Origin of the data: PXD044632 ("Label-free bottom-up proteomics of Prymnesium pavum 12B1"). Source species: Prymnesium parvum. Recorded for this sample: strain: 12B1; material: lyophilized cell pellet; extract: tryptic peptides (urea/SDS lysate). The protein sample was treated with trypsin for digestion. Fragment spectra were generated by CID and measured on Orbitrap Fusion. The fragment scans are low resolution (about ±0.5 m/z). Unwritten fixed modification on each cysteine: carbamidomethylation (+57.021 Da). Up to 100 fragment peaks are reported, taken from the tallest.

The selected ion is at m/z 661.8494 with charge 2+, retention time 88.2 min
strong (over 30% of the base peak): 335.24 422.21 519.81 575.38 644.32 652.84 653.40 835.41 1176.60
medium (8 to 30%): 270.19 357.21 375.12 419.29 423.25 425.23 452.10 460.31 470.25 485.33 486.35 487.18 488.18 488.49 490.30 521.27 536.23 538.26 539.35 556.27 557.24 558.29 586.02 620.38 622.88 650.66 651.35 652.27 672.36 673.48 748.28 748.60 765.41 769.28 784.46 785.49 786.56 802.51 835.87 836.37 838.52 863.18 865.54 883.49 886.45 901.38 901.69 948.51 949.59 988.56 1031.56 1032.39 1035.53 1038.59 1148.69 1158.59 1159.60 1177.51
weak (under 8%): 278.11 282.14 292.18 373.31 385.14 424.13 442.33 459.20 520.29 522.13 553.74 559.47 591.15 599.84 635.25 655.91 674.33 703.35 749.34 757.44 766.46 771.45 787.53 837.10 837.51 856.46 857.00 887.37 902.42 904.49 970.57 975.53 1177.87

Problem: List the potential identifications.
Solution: {"SSLSLSQVVSGMK": 0.99}

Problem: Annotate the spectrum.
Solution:
835.41: y8+
422.21: y4+
652.84: parent-H2O++
1176.60: b12+
575.38: b6+
335.24: y3+
521.27: y5+
988.56: b10+
1035.53: y10+
948.51: y9+
620.38: y6+
423.25: y4+ 13C
557.24: b6-H2O+
470.25: b5-H2O+
1158.59: b12-H2O+
748.28: y7+
1148.69: y11+
784.46: b8-H2O+
270.19: b3-H2O+
802.51: b8+
883.49: b9-H2O+
357.21: b4-H2O+
460.31: a5+
949.59: y9+ 13C
1177.51: b12+ 13C
375.12: b4+
278.11: y2+
970.57: b10-H2O+
703.35: b7+
522.13: y5+ 13C

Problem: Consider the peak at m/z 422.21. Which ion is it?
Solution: m/z 422.21 = y4+; the last 4 residues (SGMK), charge 1+.

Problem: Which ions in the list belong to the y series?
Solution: y2, y3, y4, y5, y6, y7, y8, y9, y10 and y11.

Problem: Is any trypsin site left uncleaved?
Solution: None were missed.

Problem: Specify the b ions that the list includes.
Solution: b4, b6, b7, b8, b10 and b12.